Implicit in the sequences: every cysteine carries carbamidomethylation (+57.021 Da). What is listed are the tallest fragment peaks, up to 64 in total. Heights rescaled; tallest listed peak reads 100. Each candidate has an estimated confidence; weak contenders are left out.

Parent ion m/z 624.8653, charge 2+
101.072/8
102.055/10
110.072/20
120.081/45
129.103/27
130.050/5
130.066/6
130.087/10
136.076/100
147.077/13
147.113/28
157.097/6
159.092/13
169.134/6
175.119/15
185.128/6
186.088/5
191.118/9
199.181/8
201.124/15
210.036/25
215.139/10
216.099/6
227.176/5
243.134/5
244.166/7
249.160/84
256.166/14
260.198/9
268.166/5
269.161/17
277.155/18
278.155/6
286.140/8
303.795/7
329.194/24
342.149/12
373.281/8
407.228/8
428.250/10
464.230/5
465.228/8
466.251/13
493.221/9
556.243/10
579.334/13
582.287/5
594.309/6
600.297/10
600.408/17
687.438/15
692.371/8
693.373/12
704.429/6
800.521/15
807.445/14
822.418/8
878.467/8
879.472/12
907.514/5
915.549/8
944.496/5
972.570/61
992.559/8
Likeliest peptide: YLGDLSGGLILK
Match probability: 99%
Competing matches: none close
Mods: none; Calculated mass: 1247.7125 Da; Explained intensity: 47%; Backbone bonds with an ion: 8 of 11; Protein: heme oxygenase (biliverdin-producing) (LOC116298139, A0A6P8I4I4); Protein positions: 363-374; Measured neutral mass: 1247.716 Da; Stretches of unproven order: Y1-L2, G7-L9
Peak identities:
101.072/8 "?"
102.055/10 "?"
110.072/20 "?"
120.081/45 "?"
129.103/27 "y1-H2O"
130.050/5 "?"
130.066/6 "?"
130.087/10 "y1-NH3"
136.076/100 "Y immonium"
147.077/13 "?"
147.113/28 "y1"
157.097/6 "?"
159.092/13 "?"
169.134/6 "?"
175.119/15 "?"
185.128/6 "?"
186.088/5 "?"
191.118/9 "?"
199.181/8 "int. LI-CO"
201.124/15 "int. LS"
210.036/25 "?"
215.139/10 "?"
216.099/6 "?"
227.176/5 "int. LI"
243.134/5 "?"
244.166/7 "?"
249.160/84 "a2"
256.166/14 "?"
260.198/9 "y2"
268.166/5 "?"
269.161/17 "?"
277.155/18 "b2"
278.155/6 "?"
286.140/8 "int. LGD"
303.795/7 "?"
329.194/24 "?"
342.149/12 "?"
373.281/8 "y3"
407.228/8 "?"
428.250/10 "?"
464.230/5 "?"
465.228/8 "?"
466.251/13 "?"
493.221/9 "?"
556.243/10 "?"
579.334/13 "?"
582.287/5 "?"
594.309/6 "?"
600.297/10 "?"
600.408/17 "y6"
687.438/15 "y7"
692.371/8 "?"
693.373/12 "?"
704.429/6 "?"
800.521/15 "y8"
807.445/14 "?"
822.418/8 "?"
878.467/8 "?"
879.472/12 "?"
907.514/5 "?"
915.549/8 "y9"
944.496/5 "?"
972.570/61 "y10"
992.559/8 "?"

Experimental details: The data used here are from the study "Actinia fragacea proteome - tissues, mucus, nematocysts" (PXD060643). The material is from Actinia fragacea. The sample: extract: SDT buffer protein extract, trypsin digest. Protein digestion was performed with trypsin. Tandem mass spectra were obtained on Q Exactive HF by means of HCD fragmentation.